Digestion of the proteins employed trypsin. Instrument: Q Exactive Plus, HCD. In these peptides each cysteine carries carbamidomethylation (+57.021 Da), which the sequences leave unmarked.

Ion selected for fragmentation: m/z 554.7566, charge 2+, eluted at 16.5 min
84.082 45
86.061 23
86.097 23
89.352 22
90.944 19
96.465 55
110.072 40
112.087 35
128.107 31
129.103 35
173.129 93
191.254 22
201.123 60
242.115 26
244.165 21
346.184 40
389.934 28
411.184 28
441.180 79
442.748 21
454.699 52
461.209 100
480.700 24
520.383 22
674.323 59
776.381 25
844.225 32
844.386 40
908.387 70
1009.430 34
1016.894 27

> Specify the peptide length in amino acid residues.
The peptide has 10 residues.

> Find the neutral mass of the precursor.
The neutral mass is 1107.499 Da, from (m/z − 1.00728) × 2.

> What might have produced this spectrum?
VTSM(+15.99)NVDGNR, firm

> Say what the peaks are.
Imm-R-NH3 (112.087); a2 (173.129); b2 (201.123); y3 (346.184); y7++ (411.184); y8++ (454.699); y4 (461.209); y6 (674.323); y8-CH4SO (844.386); y8 (908.387); y9 (1009.430)

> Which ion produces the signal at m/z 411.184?
Identity of m/z 411.184: y7++ - the last 7 residues (MNVDGNR), charge 2+.